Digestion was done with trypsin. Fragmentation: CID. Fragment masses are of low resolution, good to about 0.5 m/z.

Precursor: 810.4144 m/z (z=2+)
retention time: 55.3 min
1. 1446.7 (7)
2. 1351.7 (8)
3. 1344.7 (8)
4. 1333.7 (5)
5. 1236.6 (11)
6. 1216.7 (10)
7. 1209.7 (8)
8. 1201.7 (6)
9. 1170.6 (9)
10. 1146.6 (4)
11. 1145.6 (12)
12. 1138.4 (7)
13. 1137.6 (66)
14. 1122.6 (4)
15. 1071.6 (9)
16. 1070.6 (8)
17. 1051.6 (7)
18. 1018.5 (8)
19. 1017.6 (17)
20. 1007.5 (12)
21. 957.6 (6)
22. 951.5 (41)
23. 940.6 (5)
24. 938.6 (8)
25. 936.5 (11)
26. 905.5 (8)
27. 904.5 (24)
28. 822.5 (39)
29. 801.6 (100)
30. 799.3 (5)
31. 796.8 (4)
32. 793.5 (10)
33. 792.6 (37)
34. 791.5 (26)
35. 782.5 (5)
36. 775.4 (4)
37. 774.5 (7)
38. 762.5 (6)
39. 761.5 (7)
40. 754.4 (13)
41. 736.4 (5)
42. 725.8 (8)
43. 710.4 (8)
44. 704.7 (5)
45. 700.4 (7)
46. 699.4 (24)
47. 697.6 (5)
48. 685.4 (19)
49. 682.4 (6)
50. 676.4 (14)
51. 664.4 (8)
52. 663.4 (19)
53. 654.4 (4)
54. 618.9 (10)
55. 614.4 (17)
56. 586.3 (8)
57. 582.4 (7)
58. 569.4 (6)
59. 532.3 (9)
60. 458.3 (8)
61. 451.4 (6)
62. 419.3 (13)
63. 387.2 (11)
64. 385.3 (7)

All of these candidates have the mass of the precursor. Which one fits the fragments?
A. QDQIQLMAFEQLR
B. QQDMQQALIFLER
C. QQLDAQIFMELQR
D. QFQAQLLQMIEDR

The answer is D, QFQAQLLQMIEDR. b and y ions matched in the spectrum: 1 for A, 1 for B, 4 for C and 11 for D.

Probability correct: 99%
Assigned peaks: 801.6 p-H2O(2+); 791.5 y6; 699.4 b6-NH3; 904.5 y7; 663.4 y5; 1017.6 y8; 419.3 y3; 1145.6 y9; 387.2 b3-NH3; 1216.7 y10; 532.3 y4; 1071.6 b9-NH3; 664.4 y5 isotope; 586.3 b5-NH3; 1344.7 y11; 1070.6 b9-H2O; 905.5 y7 isotope; 458.3 b4-NH3; 1018.5 y8 isotope; 774.5 y6-NH3; 700.4 b6-NH3 isotope; 1201.7 b10; 957.6 b8; 940.6 b8-NH3; 1146.6 y9 isotope; 775.4 y6-NH3 isotope